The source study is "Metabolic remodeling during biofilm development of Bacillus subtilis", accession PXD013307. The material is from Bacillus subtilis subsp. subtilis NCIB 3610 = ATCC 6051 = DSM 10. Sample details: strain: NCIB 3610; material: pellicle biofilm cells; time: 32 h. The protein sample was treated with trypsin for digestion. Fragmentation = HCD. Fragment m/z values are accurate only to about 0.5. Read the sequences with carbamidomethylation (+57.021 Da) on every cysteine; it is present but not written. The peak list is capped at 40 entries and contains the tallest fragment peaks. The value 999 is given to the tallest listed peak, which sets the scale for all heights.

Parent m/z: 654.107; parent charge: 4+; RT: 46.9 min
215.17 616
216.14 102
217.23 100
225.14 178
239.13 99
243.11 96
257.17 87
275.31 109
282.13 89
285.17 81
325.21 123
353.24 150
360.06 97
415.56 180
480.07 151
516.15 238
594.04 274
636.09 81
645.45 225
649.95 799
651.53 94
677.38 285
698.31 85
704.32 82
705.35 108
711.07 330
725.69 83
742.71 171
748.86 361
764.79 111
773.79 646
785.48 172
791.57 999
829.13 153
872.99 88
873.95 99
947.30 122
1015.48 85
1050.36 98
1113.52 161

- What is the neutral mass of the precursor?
  2612.399 Da, found by subtracting 1.00728 from the m/z and multiplying the difference by 4.

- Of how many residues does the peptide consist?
  Length: 23 residues.

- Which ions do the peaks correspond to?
  275.31 y2; 415.56 y7^2+; 480.07 y8^2+; 594.04 y10^2+; 651.53 y11^2+; 773.79 y13^2+; 516.15 y13^3+; 872.99 y15^2+; 1015.48 y17^2+; 677.38 y17^3+; 711.07 y18^3+; 748.86 y19^3+; 791.57 y21^3+; 243.11 b2; 257.17 y2-H2O; 225.14 b2-H2O; 282.13 b3-H2O; 353.24 b4-H2O; 704.32 b7-H2O; 215.17 a2; 649.95 p-H2O^4+

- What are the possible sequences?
  1) ELGALTHFAKPFDIDEIRDAVKK - 0.99